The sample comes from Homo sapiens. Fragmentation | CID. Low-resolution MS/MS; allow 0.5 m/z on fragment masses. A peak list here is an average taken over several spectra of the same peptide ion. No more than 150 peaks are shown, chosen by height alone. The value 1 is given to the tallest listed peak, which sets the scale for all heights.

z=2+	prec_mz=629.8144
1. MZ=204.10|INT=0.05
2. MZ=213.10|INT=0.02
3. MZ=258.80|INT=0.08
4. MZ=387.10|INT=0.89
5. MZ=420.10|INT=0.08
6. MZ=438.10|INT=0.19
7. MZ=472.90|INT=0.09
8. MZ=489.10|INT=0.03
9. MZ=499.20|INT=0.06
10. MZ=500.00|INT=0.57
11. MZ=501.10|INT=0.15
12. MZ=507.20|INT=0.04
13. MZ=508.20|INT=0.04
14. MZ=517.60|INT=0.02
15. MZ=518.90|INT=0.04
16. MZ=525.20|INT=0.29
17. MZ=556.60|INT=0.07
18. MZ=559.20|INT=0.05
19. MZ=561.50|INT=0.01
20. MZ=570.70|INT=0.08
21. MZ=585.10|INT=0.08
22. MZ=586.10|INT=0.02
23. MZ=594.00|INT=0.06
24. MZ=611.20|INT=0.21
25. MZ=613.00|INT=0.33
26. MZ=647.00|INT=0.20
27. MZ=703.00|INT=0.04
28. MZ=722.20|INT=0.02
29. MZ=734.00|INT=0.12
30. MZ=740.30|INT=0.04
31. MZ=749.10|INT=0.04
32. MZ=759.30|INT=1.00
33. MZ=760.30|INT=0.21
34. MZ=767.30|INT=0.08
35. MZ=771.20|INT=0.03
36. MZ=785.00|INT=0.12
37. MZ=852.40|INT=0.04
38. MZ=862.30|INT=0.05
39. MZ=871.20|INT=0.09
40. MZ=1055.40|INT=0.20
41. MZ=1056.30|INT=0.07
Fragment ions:
mz,ion
204.10,y2
258.80,b2
387.10,b3
420.10,y4-18
438.10,y4
500.00,b4
501.10,b4 isotope
507.20,y5-18
508.20,y5-17
525.20,y5
647.00,b5
734.00,b6
759.30,y7
760.30,y7 isotope
1055.40,b9
1056.30,b9 isotope
Likeliest peptide: E[-18.0106]FQLFSSPHGK - firm, 99%
Calculated monoisotopic mass: 1257.6142 Da | Intensity explained: 71% | Cleavages seen: 7 of 10 | Protein match: Serotransferrin (TF, P02787) | Location: 300-310 | Species: Homo sapiens